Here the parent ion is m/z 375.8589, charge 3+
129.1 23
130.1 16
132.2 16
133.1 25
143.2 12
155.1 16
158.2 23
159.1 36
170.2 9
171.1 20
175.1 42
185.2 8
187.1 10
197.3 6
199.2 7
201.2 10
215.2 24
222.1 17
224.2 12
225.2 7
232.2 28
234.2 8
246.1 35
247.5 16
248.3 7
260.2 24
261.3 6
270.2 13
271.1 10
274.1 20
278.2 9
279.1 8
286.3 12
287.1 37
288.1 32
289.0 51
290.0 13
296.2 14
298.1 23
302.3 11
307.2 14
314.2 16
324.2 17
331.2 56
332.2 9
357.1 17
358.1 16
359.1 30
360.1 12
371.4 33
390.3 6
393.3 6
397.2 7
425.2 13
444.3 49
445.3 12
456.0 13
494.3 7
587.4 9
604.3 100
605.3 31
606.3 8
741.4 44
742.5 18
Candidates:
1. [Acetyl]-T[Phospho]VKAC[Carbamidomethyl]LRR (confidence 0.95)
PTMs: acetylation on the N-terminus, phosphorylation on T1 and carbamidomethylation on C5; Chemical formula: C43H81N16O15PS; Bonds covered: 5 of 7; Precursor neutral mass: 1124.555 Da; Residues the ladder does not order: V2-A4
Identified fragments: 175.1 is y1 | 224.2 is b1 | 314.2 is y2-NH3 | 331.2 is y2 | 393.3 is y6-H2O(2+) | 444.3 is y3 | 445.3 is y3 13C | 604.3 is y4 | 605.3 is y4 13C

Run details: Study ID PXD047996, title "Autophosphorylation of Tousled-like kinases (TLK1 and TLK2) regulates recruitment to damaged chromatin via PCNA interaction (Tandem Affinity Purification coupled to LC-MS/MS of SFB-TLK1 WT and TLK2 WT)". In terms of species, the sample is from Homo sapiens. Experimental condition: strain: HEK293T; material: cell lysate, soluble fraction; genotype: overexpression of SFB-tagged TLK2 wild type; treatment: bait SFB-TLK2; time: 24 hours after transfection; medium: DMEM with 10% fetal bovine serum; extract: tandem affinity purification (streptavidin, S-protein). Acquisition was done on Orbitrap Fusion. Fragment tolerance: 0.5 m/z.